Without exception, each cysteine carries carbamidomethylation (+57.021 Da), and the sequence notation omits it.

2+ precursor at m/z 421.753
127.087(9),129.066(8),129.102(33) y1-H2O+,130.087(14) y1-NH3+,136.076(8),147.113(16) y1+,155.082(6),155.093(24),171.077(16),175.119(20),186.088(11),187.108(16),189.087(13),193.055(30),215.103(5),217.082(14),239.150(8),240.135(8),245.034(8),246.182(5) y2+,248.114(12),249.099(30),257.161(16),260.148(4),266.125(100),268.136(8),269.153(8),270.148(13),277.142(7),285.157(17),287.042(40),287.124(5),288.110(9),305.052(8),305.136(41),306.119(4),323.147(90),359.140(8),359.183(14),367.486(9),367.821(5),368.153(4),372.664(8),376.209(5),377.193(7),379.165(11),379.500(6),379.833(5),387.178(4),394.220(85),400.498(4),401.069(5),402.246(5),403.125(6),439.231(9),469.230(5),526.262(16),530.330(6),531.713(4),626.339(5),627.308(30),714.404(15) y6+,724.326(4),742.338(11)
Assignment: KPIEEVK
Confidence in the match: fairly high, 90%
Modifications: none
Chemical formula: C38H67N9O12
Theoretical neutral mass: 841.4909 Da
Matched intensity: 8%
Bonds covered: 3 of 6
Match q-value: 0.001
Species: Homo sapiens
Observed mass: 841.491 Da
Order not fixed by the main ion series: P2-E5

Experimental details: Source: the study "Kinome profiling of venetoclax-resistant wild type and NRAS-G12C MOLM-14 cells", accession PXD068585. The origin of the sample is Homo sapiens. Sample conditions: strain: MOLM-14; material: cells; genotype: NRAS G12C; extract: multiplexed kinase inhibitor bead enrichment. The protein sample was treated with trypsin for digestion. Fragmentation was carried out by HCD, with Q Exactive HF as the instrument.